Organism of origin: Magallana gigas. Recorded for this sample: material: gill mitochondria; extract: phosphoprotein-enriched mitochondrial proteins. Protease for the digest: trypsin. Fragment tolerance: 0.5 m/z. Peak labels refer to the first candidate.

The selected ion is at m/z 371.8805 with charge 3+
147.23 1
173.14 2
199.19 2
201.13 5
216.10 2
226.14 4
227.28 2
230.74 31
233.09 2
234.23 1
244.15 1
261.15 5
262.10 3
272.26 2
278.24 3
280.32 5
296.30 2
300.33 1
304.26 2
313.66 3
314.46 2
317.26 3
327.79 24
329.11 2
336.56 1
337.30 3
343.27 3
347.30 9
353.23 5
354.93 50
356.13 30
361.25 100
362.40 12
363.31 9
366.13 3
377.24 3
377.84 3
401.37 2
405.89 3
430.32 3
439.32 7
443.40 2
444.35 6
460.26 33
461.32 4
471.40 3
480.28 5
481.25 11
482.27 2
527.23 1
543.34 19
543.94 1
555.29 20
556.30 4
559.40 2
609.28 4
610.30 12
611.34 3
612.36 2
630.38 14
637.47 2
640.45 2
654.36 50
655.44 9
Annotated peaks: 230.74 y4²⁺, 280.32 y5²⁺, 327.79 b6²⁺, 337.30 y6²⁺, 361.25 y3, 362.40 y3 iso1, 444.35 y8²⁺, 460.26 y4, 461.32 y4 iso1, 555.29 b5, 556.30 b5 iso1, 654.36 b6, 655.44 b6 iso1
Leading candidate: ILDVNVVGER
P(correct): 0.99
PTMs: none
Molecular formula: C48H84N14O16
Explained intensity: 53%
Backbone bonds with an ion: 5 of 9